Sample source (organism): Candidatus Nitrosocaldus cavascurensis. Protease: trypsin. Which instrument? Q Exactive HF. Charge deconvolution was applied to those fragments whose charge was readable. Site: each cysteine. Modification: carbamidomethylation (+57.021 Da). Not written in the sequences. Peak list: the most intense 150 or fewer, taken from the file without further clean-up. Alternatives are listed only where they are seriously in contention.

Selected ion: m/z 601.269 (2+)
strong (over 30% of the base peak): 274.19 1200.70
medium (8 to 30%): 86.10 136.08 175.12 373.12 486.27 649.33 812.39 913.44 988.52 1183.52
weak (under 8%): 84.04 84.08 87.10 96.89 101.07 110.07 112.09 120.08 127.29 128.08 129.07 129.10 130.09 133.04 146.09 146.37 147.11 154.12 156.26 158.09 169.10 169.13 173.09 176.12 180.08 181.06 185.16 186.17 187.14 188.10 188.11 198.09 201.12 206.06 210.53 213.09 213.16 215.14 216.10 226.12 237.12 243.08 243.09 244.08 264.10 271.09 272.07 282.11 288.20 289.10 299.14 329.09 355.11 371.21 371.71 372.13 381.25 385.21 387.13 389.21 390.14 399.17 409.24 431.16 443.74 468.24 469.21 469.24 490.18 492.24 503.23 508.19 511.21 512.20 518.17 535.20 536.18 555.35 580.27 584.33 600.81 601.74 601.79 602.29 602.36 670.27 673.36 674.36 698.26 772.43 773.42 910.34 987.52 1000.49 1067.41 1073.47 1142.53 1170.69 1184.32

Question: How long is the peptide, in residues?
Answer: 9 residues.

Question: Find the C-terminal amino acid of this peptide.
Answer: Arginine (R)

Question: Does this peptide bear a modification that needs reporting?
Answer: Nope.

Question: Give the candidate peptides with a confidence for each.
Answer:
* QCTYYPDVR 99%

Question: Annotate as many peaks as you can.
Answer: 274.19 y2, 486.27 y4, 649.33 y5, 913.44 y7, 175.12 y1, 812.39 y6, 373.12 b3-NH3, 136.08 Imm-Y, 910.34 b7-H2O, 272.07 b2-NH3, 101.07 a1, 271.09 b2-H2O, 84.04 Imm-Q-NH3, 289.10 b2, 698.26 b5-H2O, 1073.47 y8, 469.24 y4-NH3, 535.20 b4-H2O, 389.21 y3, 372.13 b3-H2O, 176.12 y1 M+1, 390.14 b3, 213.09 internal PD, 112.09 Imm-R-NH3, 536.18 b4-NH3, 133.04 Imm-C(cam), 158.09 y1-NH3

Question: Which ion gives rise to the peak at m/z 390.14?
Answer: You are looking at b3 at m/z 390.14, which corresponds to the first 3 residues (QCT), charge 1+.